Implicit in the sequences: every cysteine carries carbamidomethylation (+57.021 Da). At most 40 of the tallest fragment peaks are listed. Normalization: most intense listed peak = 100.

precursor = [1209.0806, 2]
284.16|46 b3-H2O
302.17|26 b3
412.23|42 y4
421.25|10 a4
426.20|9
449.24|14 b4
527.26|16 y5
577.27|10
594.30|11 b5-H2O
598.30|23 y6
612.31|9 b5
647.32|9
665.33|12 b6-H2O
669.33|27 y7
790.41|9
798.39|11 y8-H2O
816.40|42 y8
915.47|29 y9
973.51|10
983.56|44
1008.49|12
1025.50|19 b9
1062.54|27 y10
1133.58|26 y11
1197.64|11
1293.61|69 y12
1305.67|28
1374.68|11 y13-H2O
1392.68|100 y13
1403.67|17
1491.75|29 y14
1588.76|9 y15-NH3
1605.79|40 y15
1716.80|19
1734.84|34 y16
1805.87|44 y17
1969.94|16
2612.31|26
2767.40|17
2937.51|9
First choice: TSLFYAENVVCAFVFAADHGAK [0.99]
Chemical formula: C111H161N27O32S; Calculated mass: 2416.1522 Da; Explained intensity: 75%; Taxon: Streptomyces rimosus; Neutral mass: 2416.147 Da; Order not fixed by the main ion series: T1-L3, H19-K22

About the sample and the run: The analysed material came from Streptomyces rimosus subsp. rimosus. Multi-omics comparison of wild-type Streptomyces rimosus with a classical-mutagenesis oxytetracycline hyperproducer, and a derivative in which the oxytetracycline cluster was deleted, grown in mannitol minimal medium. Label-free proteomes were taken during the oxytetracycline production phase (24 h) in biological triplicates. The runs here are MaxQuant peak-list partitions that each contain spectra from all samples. Experimental condition: material: cells. Protease: trypsin. MS/MS acquired on Q Exactive HF. Multiply charged fragments may be listed at their singly charged m/z, since the data were charge-deconvoluted.